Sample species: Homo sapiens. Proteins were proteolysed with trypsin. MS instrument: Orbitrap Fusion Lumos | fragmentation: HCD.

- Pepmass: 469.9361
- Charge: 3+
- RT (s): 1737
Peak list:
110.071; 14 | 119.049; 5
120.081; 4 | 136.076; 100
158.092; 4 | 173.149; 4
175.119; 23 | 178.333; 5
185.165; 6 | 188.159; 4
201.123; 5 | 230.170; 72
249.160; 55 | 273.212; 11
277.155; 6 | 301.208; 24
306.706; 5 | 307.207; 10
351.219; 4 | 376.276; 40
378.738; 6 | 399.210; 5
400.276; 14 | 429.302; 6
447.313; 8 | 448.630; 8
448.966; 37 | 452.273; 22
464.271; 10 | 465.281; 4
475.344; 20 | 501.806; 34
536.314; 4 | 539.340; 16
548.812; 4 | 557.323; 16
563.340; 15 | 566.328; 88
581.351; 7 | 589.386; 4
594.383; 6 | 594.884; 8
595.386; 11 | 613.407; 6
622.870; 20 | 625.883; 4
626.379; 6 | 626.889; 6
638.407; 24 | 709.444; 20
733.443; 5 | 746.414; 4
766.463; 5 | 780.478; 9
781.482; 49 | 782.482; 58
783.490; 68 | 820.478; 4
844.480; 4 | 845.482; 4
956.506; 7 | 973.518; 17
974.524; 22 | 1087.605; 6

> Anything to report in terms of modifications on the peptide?
Yes, the peptide has a TMT 6/10/11-plex tag on K6.

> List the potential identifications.
YIEVFK[TMT6plex]SHR [confident]

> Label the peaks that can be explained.
imm. H = 110.071 | imm. F = 120.081 | imm. Y = 136.076 | y1-NH3 = 158.092 | y1 = 175.119 | tag ion = 230.170 | a2 = 249.160 | b2 = 277.155 | y4^2 = 378.738 | y3 = 399.210 | y5^2 = 452.273 | y6^2 = 501.806 | b7^2 = 548.812 | y7-H2O^2 = 557.323 | y7^2 = 566.328 | y8^2 = 622.870 | int(EVFK[TMT6plex]) = 733.443

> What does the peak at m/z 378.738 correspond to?
The peak at m/z 378.738 is y4^2: the last 4 residues (KSHR), charge 2+.

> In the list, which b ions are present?
b2 and b7.

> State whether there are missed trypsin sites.
1, after K6.

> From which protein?
Heterogeneous nuclear ribonucleoprotein F (HNRNPF, P52597), residues 82 to 90.